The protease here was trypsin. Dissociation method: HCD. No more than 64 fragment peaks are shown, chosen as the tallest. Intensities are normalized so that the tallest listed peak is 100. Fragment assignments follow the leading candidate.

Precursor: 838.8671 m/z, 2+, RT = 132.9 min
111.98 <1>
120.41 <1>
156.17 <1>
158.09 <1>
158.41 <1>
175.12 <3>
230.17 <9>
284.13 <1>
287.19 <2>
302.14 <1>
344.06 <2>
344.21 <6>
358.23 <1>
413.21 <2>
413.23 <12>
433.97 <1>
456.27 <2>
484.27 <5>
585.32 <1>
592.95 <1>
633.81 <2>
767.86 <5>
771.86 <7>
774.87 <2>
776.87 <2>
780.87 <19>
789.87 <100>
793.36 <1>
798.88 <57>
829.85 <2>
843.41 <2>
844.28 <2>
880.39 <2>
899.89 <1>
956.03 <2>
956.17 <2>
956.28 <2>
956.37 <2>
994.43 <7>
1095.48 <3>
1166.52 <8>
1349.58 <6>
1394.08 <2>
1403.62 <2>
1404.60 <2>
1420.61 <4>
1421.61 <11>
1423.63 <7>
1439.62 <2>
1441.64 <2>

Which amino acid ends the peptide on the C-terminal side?
R (arginine).

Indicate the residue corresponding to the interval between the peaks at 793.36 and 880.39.
Taking the difference yields 87.03, in agreement with serine (S), residue mass 87.03.

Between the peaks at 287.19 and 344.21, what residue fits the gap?
Gap of 57.02 observed, consistent with residue mass 57.02 for glycine (G).

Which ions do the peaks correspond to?
y1+ +R 175.12, y9+ 793.36, y10+ +S 880.39, y12+ +GG 994.43, y13+ +T 1095.48, y14+ +A 1166.52, b1+ +(+229.16)-G 287.19, b2+ +G 344.21, y1-NH3+ 158.09, y3-NH3+ 302.14, b3-H3PO4+ 413.23, b4-H3PO4+ 484.27, b5-H3PO4+ 585.32, b9-H3PO4+ 843.41, parent-H3PO4++ 789.87, parent-H2O++ 829.85, tag ion 230.17

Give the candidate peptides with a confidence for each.
(+229.16)-GGS(+79.97)ATGGSGAGTGMGSR (confident)

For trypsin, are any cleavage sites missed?
No missed sites.

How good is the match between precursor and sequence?
Error in ppm: +0.5 (calculated m/z 838.8667).